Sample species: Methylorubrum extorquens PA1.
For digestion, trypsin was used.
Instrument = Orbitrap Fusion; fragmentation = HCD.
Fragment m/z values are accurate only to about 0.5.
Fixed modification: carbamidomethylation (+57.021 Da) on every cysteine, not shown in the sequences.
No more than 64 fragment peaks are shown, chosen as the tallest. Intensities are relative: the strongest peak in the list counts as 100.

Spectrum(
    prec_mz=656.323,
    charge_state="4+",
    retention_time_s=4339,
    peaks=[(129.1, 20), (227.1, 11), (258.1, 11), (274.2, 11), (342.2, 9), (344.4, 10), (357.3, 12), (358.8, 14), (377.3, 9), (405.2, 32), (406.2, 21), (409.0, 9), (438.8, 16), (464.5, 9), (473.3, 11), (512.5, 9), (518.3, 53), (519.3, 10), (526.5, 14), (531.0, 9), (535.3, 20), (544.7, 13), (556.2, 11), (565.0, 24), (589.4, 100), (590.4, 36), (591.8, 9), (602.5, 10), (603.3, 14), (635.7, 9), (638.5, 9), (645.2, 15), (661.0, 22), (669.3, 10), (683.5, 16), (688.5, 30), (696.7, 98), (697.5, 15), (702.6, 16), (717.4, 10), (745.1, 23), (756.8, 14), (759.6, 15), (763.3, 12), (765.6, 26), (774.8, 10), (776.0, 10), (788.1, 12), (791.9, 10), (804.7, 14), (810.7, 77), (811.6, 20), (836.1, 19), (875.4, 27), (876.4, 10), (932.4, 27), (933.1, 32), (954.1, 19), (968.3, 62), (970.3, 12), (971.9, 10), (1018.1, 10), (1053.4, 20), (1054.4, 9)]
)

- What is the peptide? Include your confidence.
  GGKYENITDRADAPMEDAVALMVR [confident]

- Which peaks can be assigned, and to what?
  274.2 (y2); 405.2 (y3); 518.3 (y4); 519.3 (y4 isotope); 535.3 (b5); 589.4 (y5); 590.4 (y5 isotope); 661.0 (b12^2); 688.5 (y6); 696.7 (b13^2 or y19^3); 745.1 (y14^2 or b14^2); 759.6 (y7); 810.7 (b15^2); 875.4 (b16^2); 932.4 (b17^2); 968.3 (b18^2)